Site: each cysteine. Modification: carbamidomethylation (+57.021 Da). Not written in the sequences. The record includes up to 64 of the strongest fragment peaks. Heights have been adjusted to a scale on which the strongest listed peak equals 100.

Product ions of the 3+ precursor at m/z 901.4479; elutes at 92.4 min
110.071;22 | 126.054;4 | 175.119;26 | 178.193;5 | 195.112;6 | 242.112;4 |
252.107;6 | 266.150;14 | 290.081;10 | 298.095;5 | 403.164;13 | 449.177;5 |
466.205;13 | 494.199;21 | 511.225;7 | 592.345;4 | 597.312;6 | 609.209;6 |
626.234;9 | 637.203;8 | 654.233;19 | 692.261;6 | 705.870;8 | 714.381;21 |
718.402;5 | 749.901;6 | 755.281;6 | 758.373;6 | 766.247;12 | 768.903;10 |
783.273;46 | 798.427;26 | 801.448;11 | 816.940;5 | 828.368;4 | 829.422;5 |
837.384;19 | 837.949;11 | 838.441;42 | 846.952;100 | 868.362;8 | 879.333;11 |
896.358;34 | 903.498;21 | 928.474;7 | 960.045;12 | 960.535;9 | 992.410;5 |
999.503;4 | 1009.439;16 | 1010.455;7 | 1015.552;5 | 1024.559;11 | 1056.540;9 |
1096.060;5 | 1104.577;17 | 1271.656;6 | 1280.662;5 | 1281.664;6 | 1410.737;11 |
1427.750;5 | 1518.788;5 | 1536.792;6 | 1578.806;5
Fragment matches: 175.119 y1 +R | 1427.750 y15 | 714.381 y15++ | 749.901 y16++ +A | 798.427 y17++ +P | 846.952 y18++ +P | 903.498 y19++ +L | 960.045 y20++ +L | 1024.559 y21++ +E | 1104.577 y22++ +C | 449.177 b7++ | 758.373 y7-NH3 | 928.474 y9-NH3 | 1056.540 y11-NH3 | 1410.737 y15-NH3 | 705.870 y15-NH3++ | 1578.806 y17-NH3 | 837.949 y18-H2O++ | 838.441 y18-NH3++ | 1015.552 y21-H2O++ | 1096.060 y22-NH3++ | 879.333 b7-H2O | 195.112 internal-PP | 242.112 internal-PSG | 266.150 internal-PPA | 290.081 internal-CE | 298.095 internal-HC | 403.164 internal-CEL | 110.071 imm(H)
Suggested sequence: [+43.0058]-AENHCELLPPAPSGLGAGLGGGLCRR [doubtful]
Observed mass: 2701.322 Da

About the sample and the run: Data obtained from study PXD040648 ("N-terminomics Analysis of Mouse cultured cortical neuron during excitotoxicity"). Material from Mus musculus was analysed. Enzymatic digestion was performed using trypsin. Instrument and fragmentation method: LTQ Orbitrap, HCD.